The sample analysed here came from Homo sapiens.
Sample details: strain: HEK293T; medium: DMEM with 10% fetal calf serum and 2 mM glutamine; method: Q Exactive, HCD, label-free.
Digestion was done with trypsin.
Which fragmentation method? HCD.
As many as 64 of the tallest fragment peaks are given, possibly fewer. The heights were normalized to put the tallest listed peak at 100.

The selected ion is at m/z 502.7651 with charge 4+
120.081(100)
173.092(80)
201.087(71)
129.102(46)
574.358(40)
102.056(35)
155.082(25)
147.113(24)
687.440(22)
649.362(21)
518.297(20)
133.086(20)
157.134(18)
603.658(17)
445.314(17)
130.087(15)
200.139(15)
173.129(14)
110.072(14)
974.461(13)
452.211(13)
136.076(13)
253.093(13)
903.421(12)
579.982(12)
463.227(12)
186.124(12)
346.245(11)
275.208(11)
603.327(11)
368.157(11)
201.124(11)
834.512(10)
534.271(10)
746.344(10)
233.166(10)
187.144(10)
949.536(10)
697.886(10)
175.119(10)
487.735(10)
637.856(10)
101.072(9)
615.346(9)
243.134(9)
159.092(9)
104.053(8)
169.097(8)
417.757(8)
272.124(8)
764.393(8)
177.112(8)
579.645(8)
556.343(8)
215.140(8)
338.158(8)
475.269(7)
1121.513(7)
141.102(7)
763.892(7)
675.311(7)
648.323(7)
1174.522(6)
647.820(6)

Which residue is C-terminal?
Lysine (K)

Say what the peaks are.
y1 +K (147.113), y2 +K (275.208), y3 +A (346.245), y4 +V (445.314), y5 +E (574.358), y6 +L (687.440), y7 +F (834.512), y7²⁺ (417.757), y8 +D (949.536), y8²⁺ (475.269), y11²⁺ +PDL (637.856), y13²⁺ +HD (763.892), y15³⁺ +PL (579.645), y16³⁺ +A (603.327), b2 +AE (201.087), b3 +A (272.124), y1-H2O (129.102), y1-NH3 (130.087), y5-H2O (556.343), a2 (173.092), internal AP-CO (141.102), internal AP (169.097), internal AK (200.139), internal LE-CO (215.140), internal LE (243.134), internal HD (253.093), internal PLHD (463.227), internal PLHDPD (675.311), immonium E (102.056), immonium H (110.072), immonium F (120.081), y15³⁺ 13C (579.982), y16³⁺ 13C (603.658), y13²⁺ 13C (764.393)

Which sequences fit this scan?
AEAPLHDPDLDFLEVAKK
Match confidence: 0.99
Runners-up: none found